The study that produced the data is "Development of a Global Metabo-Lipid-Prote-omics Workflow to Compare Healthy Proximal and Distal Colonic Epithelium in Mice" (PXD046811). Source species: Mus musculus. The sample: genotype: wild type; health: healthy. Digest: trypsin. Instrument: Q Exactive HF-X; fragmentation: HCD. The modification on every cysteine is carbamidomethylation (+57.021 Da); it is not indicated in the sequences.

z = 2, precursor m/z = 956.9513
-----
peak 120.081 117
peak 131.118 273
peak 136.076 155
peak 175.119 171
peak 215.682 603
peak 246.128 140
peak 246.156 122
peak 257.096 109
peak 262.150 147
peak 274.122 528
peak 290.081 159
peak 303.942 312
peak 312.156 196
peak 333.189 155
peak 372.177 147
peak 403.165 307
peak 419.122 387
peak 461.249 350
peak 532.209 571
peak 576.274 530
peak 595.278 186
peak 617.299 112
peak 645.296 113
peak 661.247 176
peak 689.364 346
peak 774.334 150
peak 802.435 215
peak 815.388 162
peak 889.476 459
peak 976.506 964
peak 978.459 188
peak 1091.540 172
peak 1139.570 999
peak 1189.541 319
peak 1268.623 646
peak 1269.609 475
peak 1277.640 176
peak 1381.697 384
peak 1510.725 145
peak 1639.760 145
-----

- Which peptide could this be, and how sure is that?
    LCEELEYSSLLDQASR: confident, 99%

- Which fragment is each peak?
  1139.57: y10, 976.51: y9, 1268.62: y11, 532.21: b4, 576.27: y5, 274.12: b2, 889.48: y8, 419.12: CEE internal, 1381.70: y12, 461.25: y4, 689.36: y6, 403.17: b3, 802.44: y7, 175.12: y1, 290.08: CE internal, 136.08: Y immonium, 333.19: y3, 774.33: b6, 262.15: y2, 372.18: EEL internal, 1510.73: y13, 246.13: a2, 645.30: b5, 617.30: a5